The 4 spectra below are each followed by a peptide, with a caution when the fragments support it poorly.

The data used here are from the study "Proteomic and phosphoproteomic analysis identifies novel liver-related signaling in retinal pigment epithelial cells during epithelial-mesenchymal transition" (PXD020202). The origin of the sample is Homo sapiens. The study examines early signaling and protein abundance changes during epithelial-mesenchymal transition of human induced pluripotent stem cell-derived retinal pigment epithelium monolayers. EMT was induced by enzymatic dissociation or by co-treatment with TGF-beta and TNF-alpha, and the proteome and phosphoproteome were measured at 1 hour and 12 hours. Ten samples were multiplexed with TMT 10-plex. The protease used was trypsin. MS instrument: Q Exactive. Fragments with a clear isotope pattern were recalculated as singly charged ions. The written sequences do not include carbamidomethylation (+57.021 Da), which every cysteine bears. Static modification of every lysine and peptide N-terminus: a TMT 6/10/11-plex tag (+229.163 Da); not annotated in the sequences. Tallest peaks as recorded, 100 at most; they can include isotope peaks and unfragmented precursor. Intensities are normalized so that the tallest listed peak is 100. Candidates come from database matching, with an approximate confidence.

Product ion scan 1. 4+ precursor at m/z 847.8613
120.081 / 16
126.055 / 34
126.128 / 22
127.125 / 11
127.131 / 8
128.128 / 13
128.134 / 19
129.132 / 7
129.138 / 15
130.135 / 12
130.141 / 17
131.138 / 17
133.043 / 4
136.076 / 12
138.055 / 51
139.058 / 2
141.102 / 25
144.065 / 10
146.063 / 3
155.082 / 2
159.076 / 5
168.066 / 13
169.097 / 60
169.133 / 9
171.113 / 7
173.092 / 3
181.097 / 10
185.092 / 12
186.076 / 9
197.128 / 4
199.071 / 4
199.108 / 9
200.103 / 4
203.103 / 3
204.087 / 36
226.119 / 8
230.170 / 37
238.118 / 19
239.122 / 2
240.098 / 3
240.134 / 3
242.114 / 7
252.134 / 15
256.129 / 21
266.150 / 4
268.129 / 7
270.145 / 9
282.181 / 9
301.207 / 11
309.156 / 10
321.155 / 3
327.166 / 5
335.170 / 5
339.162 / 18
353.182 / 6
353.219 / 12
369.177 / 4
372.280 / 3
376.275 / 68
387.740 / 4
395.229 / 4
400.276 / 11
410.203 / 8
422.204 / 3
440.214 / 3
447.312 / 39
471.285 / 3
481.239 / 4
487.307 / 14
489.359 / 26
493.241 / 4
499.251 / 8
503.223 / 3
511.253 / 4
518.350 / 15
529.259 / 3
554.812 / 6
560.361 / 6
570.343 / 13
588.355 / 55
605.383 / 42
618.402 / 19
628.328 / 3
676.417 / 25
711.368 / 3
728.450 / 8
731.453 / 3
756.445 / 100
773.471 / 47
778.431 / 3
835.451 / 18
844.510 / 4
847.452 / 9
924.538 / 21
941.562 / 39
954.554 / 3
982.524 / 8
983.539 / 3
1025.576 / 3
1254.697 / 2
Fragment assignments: none made
First choice: no reliable match

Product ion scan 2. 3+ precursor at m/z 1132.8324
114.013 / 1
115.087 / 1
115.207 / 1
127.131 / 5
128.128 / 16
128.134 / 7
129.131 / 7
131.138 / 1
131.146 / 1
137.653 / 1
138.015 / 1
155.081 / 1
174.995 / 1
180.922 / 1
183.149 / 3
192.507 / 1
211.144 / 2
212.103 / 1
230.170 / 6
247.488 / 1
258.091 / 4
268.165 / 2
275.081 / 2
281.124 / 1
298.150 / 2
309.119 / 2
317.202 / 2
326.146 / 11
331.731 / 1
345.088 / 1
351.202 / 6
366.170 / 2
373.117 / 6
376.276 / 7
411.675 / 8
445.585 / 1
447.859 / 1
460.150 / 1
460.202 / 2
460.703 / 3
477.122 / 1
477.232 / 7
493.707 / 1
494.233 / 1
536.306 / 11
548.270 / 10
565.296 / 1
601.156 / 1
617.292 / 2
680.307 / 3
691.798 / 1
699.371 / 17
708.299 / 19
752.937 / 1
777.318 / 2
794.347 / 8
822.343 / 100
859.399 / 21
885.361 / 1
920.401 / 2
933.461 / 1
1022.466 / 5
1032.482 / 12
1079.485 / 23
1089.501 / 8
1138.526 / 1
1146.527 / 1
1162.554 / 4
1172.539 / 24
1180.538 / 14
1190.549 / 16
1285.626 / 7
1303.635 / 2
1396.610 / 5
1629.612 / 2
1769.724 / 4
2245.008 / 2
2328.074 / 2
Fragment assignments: none made
First choice: no confident match

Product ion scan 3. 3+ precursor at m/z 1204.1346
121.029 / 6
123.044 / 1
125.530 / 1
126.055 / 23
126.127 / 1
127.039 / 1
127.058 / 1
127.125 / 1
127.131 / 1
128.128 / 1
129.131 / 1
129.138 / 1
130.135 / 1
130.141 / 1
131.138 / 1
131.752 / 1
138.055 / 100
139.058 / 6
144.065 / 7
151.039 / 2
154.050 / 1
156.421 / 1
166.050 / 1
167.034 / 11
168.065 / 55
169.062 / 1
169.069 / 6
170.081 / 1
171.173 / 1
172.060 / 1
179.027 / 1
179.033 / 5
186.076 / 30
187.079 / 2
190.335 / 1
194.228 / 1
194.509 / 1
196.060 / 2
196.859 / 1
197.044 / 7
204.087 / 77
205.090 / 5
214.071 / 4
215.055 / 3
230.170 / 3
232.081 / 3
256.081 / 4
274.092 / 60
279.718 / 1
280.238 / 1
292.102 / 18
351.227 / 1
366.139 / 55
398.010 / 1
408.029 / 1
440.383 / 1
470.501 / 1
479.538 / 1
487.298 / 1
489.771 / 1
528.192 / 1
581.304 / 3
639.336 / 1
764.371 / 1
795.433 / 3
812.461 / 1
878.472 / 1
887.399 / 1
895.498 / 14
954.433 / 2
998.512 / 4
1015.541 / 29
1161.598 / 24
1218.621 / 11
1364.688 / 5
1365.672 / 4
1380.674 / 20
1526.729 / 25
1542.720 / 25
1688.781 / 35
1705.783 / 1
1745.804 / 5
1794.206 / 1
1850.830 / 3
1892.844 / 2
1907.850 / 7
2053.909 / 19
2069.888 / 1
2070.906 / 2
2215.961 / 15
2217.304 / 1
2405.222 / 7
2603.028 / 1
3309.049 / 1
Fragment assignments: none made
First choice: not identified

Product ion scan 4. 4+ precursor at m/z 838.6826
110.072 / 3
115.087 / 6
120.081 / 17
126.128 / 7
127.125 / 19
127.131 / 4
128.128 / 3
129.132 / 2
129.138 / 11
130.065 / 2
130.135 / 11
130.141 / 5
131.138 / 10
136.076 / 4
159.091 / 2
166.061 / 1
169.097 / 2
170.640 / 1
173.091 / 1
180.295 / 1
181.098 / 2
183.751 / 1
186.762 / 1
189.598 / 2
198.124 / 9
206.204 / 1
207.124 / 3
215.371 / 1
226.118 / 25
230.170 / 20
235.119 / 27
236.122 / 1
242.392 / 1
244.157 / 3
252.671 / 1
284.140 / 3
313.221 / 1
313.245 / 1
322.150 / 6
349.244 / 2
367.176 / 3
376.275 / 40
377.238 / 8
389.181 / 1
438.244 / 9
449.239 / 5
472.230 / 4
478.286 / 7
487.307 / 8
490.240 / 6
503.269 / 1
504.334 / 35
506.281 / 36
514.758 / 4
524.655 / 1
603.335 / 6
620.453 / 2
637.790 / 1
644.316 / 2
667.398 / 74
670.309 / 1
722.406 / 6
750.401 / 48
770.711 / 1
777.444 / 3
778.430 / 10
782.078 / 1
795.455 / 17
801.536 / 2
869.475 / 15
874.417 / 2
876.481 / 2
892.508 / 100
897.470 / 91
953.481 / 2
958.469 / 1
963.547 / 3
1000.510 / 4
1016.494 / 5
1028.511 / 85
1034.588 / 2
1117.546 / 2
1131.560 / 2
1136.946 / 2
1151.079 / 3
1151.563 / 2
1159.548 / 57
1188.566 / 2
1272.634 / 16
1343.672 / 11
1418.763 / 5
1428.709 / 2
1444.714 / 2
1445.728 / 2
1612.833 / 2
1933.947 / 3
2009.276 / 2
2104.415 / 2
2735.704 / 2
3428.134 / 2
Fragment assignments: y(1)+ = 376.28, y(2)+ = 504.33, y(2)++ = 252.67, b(1)+ = 377.24, b(2)+ = 478.29, b(11)+ = 1428.71, y(2)-NH3+ = 487.31, y(2)-NH3++ = 244.16, a(1)+ = 349.24, imm(F) = 120.08, tag ion = 230.17, reporter ion = 126.13, reporter ion = 127.13, reporter ion = 127.13, reporter ion = 128.13, reporter ion = 129.13, reporter ion = 129.14, reporter ion = 130.14, reporter ion = 130.14, reporter ion = 131.14
First choice: FTT(+79.97)DVQLGISGDKVEIDPVT(+79.97)NQK, 0.30; or FTTDVQLGIS(+79.97)GDKVEIDPVT(+79.97)NQK, 0.25; or FTT(+79.97)DVQLGIS(+79.97)GDKVEIDPVTNQK, 0.10
The fragments leave the site open.